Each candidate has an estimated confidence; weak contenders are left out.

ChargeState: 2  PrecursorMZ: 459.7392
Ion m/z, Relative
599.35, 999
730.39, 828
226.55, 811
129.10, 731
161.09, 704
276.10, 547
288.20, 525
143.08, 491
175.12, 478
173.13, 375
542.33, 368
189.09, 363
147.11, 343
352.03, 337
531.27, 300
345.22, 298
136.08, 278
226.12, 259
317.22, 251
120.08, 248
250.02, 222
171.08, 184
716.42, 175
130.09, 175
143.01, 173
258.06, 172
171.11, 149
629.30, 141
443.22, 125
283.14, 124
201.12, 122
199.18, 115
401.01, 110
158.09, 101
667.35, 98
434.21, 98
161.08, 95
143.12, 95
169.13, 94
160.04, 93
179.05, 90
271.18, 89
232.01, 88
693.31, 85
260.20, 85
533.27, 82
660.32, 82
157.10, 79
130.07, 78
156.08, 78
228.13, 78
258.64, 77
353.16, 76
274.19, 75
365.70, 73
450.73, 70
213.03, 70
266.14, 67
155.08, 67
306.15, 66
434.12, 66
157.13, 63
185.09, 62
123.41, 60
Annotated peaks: 147.11 [y1], 260.20 [y2], 317.22 [y3], 542.33 [y5], 599.35 [y6], 730.39 [y7], 365.70 [y7^2], 189.09 [b2], 129.10 [y1-H2O], 130.09 [y1-NH3], 171.08 [b2-H2O], 161.09 [a2], 450.73 [precursor-H2O^2], 283.14 [internal GPQ]
Best hit: STMGPQGLK
Estimated probability: 99%
Mods: none; Formula: C38H67N11O13S; Bonds covered: 6 of 8; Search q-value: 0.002; From protein: Probable glycine dehydrogenase (decarboxylating) subunit 1 (gcvPA, A0ABX5QQR5); Protein positions: 340-348

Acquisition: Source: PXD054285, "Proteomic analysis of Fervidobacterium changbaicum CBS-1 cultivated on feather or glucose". Organism(s): Fervidobacterium changbaicum. Sample conditions: strain: CBS-1; genome: CP026721. Cleavage enzyme: trypsin. MS used: Orbitrap Exploris 480.